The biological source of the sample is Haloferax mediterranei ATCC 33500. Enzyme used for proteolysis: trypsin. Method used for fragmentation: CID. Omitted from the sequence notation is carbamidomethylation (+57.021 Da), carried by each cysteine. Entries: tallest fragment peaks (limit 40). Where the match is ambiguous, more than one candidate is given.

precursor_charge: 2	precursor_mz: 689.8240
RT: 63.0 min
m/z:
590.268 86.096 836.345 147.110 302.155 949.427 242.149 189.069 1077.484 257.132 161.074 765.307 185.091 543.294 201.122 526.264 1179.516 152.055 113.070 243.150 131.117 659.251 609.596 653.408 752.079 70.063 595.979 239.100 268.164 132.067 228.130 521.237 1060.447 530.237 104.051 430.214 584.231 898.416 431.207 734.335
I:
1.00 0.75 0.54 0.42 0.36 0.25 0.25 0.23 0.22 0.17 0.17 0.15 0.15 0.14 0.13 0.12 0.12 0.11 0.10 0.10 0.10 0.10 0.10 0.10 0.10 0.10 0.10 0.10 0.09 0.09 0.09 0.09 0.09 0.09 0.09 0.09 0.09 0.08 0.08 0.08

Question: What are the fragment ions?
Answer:
y1 +K	147.110
y4 +MNE	521.237
y6 +DE	765.307
y7 +A	836.345
y8 +L	949.427
y9 +Q	1077.484
b2 +GM	189.069
b3 +L	302.155
b4 +Q	430.214
b5 +L	543.294
y9-18(2+)	530.237
b5-17	526.264
a2	161.074
int(LQ)	242.149
imm(L/I)	86.096
imm(M)	104.051

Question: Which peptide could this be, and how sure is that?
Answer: {"GMLQLADEMNEK": "99%"}

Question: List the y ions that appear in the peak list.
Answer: y1, y4, y6, y7, y8 and y9.